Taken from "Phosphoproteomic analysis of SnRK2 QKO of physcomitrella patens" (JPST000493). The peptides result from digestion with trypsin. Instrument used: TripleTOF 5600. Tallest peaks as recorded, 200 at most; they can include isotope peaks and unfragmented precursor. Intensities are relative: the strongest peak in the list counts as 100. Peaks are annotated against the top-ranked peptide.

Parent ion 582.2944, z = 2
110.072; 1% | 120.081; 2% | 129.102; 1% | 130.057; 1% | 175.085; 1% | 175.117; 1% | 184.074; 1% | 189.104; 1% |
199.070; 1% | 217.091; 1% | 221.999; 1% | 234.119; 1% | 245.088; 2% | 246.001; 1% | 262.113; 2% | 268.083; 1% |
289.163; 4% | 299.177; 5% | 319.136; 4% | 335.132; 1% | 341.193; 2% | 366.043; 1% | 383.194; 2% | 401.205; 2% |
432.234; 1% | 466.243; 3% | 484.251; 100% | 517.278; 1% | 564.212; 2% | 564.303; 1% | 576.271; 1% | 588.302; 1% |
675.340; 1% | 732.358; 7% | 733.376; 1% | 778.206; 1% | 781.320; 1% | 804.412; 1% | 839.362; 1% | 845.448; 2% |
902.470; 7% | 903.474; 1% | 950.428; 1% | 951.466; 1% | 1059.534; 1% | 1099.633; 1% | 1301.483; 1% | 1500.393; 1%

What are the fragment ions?
- 120.081: F immonium
- 175.117: y1
- 234.119: a2
- 245.088: b2-NH3
- 289.163: y2
- 319.136: b3
- 517.278: y4
- 576.271: b6
- 588.302: y5
- 675.340: y6
- 732.358: y7
- 845.448: y8
- 902.470: y9
- 903.474: y9 iso1

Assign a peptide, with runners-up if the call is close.
NFGLGSAIDNR, probability 0.99